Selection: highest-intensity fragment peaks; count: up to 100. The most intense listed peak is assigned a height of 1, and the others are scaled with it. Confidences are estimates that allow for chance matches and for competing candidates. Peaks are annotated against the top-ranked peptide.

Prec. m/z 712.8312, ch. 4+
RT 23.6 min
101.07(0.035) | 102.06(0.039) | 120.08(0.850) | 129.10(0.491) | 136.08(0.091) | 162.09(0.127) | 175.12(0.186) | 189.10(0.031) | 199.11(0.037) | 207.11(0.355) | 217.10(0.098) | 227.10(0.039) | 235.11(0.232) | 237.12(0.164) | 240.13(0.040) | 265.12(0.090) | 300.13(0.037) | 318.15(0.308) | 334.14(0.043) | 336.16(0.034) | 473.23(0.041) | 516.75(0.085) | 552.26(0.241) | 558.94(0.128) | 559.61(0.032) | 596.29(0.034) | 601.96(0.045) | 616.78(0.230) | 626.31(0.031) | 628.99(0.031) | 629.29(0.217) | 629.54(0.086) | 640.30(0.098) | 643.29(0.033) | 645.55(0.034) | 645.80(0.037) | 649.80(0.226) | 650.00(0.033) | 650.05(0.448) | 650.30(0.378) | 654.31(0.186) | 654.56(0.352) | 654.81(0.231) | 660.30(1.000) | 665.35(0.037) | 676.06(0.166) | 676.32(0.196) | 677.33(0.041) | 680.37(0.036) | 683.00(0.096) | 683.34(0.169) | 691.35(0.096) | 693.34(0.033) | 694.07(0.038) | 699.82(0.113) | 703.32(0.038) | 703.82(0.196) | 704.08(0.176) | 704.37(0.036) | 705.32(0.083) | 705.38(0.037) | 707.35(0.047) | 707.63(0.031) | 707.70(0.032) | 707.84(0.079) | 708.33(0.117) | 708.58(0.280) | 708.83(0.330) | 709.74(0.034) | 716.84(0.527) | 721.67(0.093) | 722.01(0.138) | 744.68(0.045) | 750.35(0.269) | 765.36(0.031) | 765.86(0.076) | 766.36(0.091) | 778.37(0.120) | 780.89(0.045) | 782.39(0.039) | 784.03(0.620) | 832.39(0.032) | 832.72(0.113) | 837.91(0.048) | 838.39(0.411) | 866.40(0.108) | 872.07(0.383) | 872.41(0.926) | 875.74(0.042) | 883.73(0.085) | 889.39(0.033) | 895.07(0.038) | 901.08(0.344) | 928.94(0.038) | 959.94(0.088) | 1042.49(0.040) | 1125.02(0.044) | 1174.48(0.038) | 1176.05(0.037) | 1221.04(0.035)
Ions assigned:
- y1+ +R, 175.12
- y9++, 473.23
- y10++ +S, 516.75
- y11++ +A, 552.26
- y12++ +E, 616.78
- y13++ +S, 660.30
- y14++ +L, 716.84
- y15++ +K, 780.89
- y16++ +N, 837.91
- y16+++, 558.94
- y17+++ +E, 601.96
- y18++ +D, 959.94
- y18+++, 640.30
- y19+++ +K, 683.00
- y21++ +SD, 1125.02
- y21+++, 750.35
- y22+++ +T, 784.03
- y23+++ +Y, 838.39
- y24+++ +T, 872.07
- y24++++, 654.31
- y25+++ +S, 901.08
- y25++++, 676.06
- b2+ +FS, 235.11
- b3+ +T, 336.16
- b10+, 1174.48
- b13++ +NKL, 765.36
- y14-H2O++, 707.84
- b2-H2O+, 217.10
- b3-H2O+, 318.15
- b12-H2O++, 699.82
- a2+, 207.11
- parent-H2O++++, 708.33
- parent-NH3++++, 708.58
- internal TY-CO, 237.12
- internal TY, 265.12
- Imm-E, 102.06
- Imm-F, 120.08
- Imm-Y, 136.08
- y24++++ isotope, 654.56
- y24++++ 2nd isotope, 654.81
- y25++++ isotope, 676.32
- y19+++ isotope, 683.34
- parent-NH3++++ isotope, 708.83
- y24+++ isotope, 872.41
Sequences that fit:
- FSTYTSDKDENKLSEASGGRAENGER [99%]
Modifications: none | Molecular formula: C116H182N36O48 | Calculated mass: 2847.2907 Da | Explained intensity: 69% | Bonds covered: 17 of 25 | Source protein: Zinc finger CCCH domain-containing protein 15 (ZC3H15, Q8WU90) | Protein positions: 355-380 | Taxon: Homo sapiens | Neutral mass: 2847.296 Da | Residues whose order the peaks leave open: S6-D7, G18-E25

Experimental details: This one is from Homo sapiens. Recorded for this sample: strain: K562; material: cytoplasmic fraction; extract: total protein; method: nanoLC-MS/MS Q Exactive Plus, data-dependent. Protease for the digest: trypsin. Tandem mass spectra were obtained by HCD.